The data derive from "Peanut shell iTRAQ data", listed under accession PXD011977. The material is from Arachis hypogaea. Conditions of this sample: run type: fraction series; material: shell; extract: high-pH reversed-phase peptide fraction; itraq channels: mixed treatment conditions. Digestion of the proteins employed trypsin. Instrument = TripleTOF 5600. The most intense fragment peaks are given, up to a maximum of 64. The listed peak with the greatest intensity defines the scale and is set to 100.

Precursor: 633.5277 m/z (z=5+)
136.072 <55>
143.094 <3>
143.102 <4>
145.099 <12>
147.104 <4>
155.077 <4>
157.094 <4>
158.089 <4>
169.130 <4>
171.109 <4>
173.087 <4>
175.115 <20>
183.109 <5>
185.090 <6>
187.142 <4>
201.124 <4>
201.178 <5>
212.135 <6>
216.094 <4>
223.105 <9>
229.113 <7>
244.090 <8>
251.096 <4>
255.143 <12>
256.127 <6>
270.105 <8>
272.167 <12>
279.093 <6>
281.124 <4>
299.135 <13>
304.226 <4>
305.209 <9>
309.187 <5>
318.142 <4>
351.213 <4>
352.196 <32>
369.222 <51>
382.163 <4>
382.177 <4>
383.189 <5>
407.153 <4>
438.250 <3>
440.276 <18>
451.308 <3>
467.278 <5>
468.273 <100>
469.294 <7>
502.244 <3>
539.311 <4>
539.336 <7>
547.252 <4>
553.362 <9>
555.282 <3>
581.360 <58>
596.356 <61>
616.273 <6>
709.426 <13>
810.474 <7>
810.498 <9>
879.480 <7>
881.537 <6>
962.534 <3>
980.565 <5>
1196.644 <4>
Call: (+304.21)-YIPSNTFSYYDQVLDATATLGAVPPR
Confidence in the match: 90%
Monoisotopic mass: 3162.6180 Da | Precursor error: -5.0 ppm | Explained intensity: 66%
Ions assigned: y1-NH3 at 158.089; y1 at 175.115; int(PS) at 185.090; int(DQ) at 244.090; y2-NH3 at 255.143; y2 at 272.167; int(PSN-H2O) at 281.124; int(PSN) at 299.135; tag ion at 305.209; y3-H2O at 351.213; y3-NH3 at 352.196; y3 at 369.222; int(YDQ) at 407.153; a1 at 440.276; b1 at 468.273; y5 at 539.336; a2 at 553.362; b2 at 581.360; y6 at 596.356; y7 at 709.426; y8 at 810.474; b5 at 879.480; y9 at 881.537; b6-H2O at 962.534; b8-H2O at 1196.644